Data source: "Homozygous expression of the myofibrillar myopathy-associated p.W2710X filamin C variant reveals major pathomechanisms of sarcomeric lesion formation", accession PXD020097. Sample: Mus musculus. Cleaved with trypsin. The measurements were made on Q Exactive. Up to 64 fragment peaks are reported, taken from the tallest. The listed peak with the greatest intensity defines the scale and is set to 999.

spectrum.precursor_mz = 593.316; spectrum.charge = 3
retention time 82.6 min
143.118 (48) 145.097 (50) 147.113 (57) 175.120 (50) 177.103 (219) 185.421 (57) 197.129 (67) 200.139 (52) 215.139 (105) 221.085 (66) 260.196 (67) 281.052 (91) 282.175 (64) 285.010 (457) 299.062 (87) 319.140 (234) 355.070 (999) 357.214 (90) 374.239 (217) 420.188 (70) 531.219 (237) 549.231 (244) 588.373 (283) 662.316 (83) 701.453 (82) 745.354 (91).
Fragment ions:
147.113 → y1
260.196 → y2
374.239 → y3
588.373 → y5
701.453 → y6
319.140 → b2
420.188 → b3
549.231 → b4
662.316 → b5
357.214 → y3-NH3
531.219 → b4-H2O
745.354 → b6-H2O
177.103 → a1
197.129 → internal IT-H2O
215.139 → internal IT
First choice: [Carbamidomethyl]-FNTEITAENLTINLK, 75%; alternatively another sequence or form, 25%
Measured neutral mass: 1776.926 Da